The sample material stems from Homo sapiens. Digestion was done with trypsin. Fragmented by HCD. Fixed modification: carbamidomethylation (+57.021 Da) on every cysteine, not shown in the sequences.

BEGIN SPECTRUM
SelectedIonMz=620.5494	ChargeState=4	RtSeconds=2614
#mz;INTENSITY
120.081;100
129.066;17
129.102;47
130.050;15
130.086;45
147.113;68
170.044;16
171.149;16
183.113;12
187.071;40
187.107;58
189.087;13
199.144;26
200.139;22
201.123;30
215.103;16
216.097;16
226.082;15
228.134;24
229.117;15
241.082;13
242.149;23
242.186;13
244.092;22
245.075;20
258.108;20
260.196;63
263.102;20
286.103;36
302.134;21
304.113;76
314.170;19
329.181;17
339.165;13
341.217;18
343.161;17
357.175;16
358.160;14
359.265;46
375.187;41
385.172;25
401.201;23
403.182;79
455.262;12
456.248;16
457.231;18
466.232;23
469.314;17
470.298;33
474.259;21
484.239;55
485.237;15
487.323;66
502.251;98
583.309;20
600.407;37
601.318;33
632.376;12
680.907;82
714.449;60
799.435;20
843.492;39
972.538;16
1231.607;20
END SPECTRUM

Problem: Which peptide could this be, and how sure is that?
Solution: TSDVVVAGEFDQGSDEENIQVLK 99%

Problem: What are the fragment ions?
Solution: 147.113 (y1), 260.196 (y2), 359.265 (y3), 487.323 (y4), 600.407 (y5), 714.449 (y6), 843.492 (y7), 972.538 (y8), 1231.607 (y11), 189.087 (b2), 304.113 (b3), 403.182 (b4), 502.251 (b5), 601.318 (b6), 129.102 (y1-H2O), 130.086 (y1-NH3), 242.186 (y2-H2O), 469.314 (y4-H2O), 470.298 (y4-NH3), 286.103 (b3-H2O), 385.172 (b4-H2O), 484.239 (b5-H2O), 583.309 (b6-H2O), 375.187 (a4), 129.066 (AG internal), 171.149 (VV-CO internal), 187.071 (GE internal), 187.107 (DV-CO internal), 199.144 (VV internal), 200.139 (NI-CO internal), 215.103 (DV internal), 216.097 (DQ-CO internal), 228.134 (NI internal), 242.149 (IQ internal), 244.092 (DQ internal), 245.075 (DE internal), 258.108 (AGE internal), 263.102 (FD internal), 302.134 (SDV internal), 314.170 (DVV internal), 339.165 (ENI-H2O internal), 341.217 (IQV internal), 357.175 (ENI internal), 401.201 (SDVV internal), 455.262 (NIQV internal), 485.237 (ENIQ internal), 120.081 (imm. F)

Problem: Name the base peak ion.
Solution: m/z 120.081 corresponds to imm. F, i.e. the immonium ion of phenylalanine.

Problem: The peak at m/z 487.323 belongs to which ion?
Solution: The peak at m/z 487.323 is assigned to y4, which represents the last 4 residues (QVLK), charge 1+.

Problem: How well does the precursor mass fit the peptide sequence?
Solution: Theory gives m/z 620.5513; the error is then -3.1 ppm.